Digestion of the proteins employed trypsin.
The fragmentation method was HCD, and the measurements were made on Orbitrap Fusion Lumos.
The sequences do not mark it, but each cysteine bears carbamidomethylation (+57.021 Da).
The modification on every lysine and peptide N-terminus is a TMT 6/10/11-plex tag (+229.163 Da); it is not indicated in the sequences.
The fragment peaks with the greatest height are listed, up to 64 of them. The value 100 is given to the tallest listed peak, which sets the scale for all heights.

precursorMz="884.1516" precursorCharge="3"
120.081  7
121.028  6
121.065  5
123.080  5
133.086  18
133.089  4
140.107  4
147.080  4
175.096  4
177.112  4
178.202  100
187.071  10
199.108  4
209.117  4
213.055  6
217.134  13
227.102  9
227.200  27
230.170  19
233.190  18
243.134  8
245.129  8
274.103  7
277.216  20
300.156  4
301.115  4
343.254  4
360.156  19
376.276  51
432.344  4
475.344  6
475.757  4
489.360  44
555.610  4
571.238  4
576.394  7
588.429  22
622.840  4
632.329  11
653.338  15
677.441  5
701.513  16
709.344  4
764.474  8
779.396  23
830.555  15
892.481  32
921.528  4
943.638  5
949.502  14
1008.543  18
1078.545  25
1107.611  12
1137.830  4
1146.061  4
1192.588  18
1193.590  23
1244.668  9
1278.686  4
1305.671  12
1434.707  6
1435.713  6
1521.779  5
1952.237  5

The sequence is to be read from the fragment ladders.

Taking the precursor at m/z 884.1516 with its charge of 3+, we get a neutral mass of 2649.433 Da.

y series, read from the C-terminus, beginning at water plus a proton (19.018):
y1 376.276: +357.258 = K(+229.16)
y2 489.360: +113.084 = L/I
y3 588.429: +99.069 = V
y4 701.513: +113.084 = L/I
y5 830.555: +129.042 = E
y6 943.638: +113.083 = L/I
The whole peptide (MH+) lies 1706.80 above the last y ion, matching a stretch that the mass alone does not identify

In the b series, reading runs from the N-terminus and begins at a proton (1.007):
b1 343.254: +342.247 = L/I with the terminal +229.16
b3 632.329: +289.075 = a gap that fits C(+57.02) + E (order open)
b4 779.396: +147.067 = F
b5 892.481: +113.085 = L/I
b6 949.502: +57.021 = G
b7 1078.545: +129.043 = E
b8 1192.588: +114.043 = N
b9 1305.671: +113.083 = L/I
b10 1434.707: +129.036 = E

Given the precursor mass, the b ion at 1434.707 and the y ion at 943.638 break bonds that are 273.10 apart: a gap that fits C(+57.02) + L/I, or S + W (order open)

From these steps alone: L<289.075>FLGENLE<273.10>LELVLK. L is written for L/I.

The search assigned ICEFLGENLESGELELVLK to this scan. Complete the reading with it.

C[+57.0215]E accounts for the 289.075 gap (calc. 289.073).
SGE accounts for the 273.10 gap (calc. 273.096).
Total: 2649.434 Da calculated, 2649.433 Da from the precursor.

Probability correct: 0.99
Identified fragments:
376.276,y1
489.360,y2
588.429,y3
701.513,y4
830.555,y5
943.638,y6
343.254,b1
632.329,b3
779.396,b4
892.481,b5
949.502,b6
1078.545,b7
1192.588,b8
1305.671,b9
1434.707,b10
274.103,internal-ESG
300.156,internal-LGE
301.115,internal-GEN
120.081,immonium F
230.170,tag ion
1193.590,b8 13C
1435.713,b10 13C